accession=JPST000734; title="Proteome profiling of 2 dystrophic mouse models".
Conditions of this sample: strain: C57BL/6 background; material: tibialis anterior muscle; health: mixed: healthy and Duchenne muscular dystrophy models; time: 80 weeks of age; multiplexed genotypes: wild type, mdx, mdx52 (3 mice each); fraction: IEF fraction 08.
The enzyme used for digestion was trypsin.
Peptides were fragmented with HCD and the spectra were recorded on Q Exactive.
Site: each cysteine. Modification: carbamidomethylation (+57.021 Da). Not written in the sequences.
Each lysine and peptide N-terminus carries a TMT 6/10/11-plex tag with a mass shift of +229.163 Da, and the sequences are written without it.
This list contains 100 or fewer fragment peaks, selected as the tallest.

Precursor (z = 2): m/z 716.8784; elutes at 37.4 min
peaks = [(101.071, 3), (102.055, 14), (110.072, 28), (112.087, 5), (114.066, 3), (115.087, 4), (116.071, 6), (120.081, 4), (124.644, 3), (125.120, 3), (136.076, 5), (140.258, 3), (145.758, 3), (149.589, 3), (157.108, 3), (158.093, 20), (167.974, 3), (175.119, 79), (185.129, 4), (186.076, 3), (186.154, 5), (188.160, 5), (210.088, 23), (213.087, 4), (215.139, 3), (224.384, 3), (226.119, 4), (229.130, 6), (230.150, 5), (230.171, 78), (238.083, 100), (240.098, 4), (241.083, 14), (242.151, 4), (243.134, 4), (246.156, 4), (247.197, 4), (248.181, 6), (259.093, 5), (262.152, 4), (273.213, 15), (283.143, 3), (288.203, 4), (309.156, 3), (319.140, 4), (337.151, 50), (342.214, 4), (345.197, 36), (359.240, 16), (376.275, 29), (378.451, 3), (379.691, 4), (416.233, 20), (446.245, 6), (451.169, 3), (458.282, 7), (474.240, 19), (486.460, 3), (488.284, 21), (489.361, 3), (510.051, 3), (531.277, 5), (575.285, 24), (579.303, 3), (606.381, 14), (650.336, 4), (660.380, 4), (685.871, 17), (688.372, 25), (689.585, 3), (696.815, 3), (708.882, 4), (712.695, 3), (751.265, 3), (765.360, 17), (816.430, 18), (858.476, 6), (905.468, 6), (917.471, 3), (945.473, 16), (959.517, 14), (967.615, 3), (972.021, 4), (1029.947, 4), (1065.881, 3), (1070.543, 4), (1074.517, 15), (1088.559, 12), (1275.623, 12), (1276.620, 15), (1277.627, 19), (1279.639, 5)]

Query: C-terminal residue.
Arginine (R)

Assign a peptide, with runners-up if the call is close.
DQ(+0.98)TLQEELAR (99%)

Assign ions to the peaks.
y1 +R = 175.119, y2 +A = 246.156, y3 +L = 359.240, y4 +E = 488.284, y7 +LQE = 858.476, y8 +T = 959.517, y9 +Q(+0.98) = 1088.559, b1 +D = 345.197, b2 +Q(+0.98) = 474.240, b3 +T = 575.285, b4 +L = 688.372, b5 +Q = 816.430, b6 +E = 945.473, b7 +E = 1074.517, y1-H2O = 157.108, y1-NH3 = 158.093, y2-NH3 = 229.130, y3-NH3 = 342.214, y9-H2O = 1070.543, a2 = 446.245, a4 = 660.380, immonium Q = 101.071, immonium E = 102.055, immonium R-NH3 = 112.087, intact tag = 230.171

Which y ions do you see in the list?
y1, y2, y3, y4, y7, y8 and y9.